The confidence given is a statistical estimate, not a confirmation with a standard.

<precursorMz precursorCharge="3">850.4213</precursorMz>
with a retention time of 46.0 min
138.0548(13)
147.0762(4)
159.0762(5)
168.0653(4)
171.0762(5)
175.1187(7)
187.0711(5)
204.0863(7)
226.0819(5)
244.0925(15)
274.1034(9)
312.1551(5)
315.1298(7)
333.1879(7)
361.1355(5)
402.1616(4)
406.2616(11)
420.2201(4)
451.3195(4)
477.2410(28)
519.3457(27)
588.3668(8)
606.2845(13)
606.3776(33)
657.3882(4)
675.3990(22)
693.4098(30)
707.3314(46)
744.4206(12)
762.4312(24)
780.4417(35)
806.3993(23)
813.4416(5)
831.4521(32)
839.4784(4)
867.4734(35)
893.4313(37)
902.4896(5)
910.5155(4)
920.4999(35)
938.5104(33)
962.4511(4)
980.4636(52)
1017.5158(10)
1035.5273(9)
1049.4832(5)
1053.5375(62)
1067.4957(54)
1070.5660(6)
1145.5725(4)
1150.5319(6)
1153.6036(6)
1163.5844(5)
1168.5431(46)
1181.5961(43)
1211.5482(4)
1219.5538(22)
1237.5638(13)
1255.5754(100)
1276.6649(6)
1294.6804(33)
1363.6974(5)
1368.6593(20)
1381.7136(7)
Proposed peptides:
- [TMTpro]-TISSSSADQLSTSSSVTEGSGTR (confidence 99%)
Mods: a TMTpro tag on the N-terminus; Elemental formula: C95[13C]7H174N28[15N]2O45; Precursor mass error: -0.2 ppm; Bonds covered: 21 of 22; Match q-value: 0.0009; Protein's organism: Rattus norvegicus; Measured neutral mass: 2548.242 Da; Order not fixed by the main ion series: G21-T22
Fragment assignments:
159.0762  int SA
175.1187  y1+
187.0711  int AD
244.0925  int DQ
274.1034  int SAD
315.1298  int ADQ
333.1879  y3+
361.1355  int SSAD
402.1616  int SADQ
406.2616  b1+
420.2201  y4+
477.2410  y5+
519.3457  b2+
588.3668  b3-H2O+
606.2845  y6+
606.3776  b3+
675.3990  b4-H2O+
693.4098  b4+
707.3314  y7+
762.4312  b5-H2O+
780.4417  b5+
806.3993  y8+
839.4784  a6+
867.4734  b6+
893.4313  y9+
910.5155  a7+
920.4999  b7-H2O+
938.5104  b7+
962.4511  y10-H2O+
980.4636  y10+
1035.5273  b8-H2O+
1049.4832  y11-H2O+
1053.5375  b8+
1067.4957  y11+
1150.5319  y12-H2O+
1153.6036  a9+
1163.5844  b9-H2O+
1168.5431  y12+
1181.5961  b9+
1237.5638  y13-H2O+
1255.5754  y13+
1276.6649  b10-H2O+
1294.6804  b10+
1363.6974  b11-H2O+
1368.6593  y14+
1381.7136  b11+

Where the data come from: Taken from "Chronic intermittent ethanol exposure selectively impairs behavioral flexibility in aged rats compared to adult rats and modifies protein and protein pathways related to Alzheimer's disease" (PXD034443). The sample originates from Rattus norvegicus. The sample: material: hippocampus; time: young adult (8 weeks old at start); tmt mix: ethanol gavage and water gavage rats; fraction: 16. The protein sample was treated with trypsin for digestion. Instrument for these spectra: Q Exactive HF.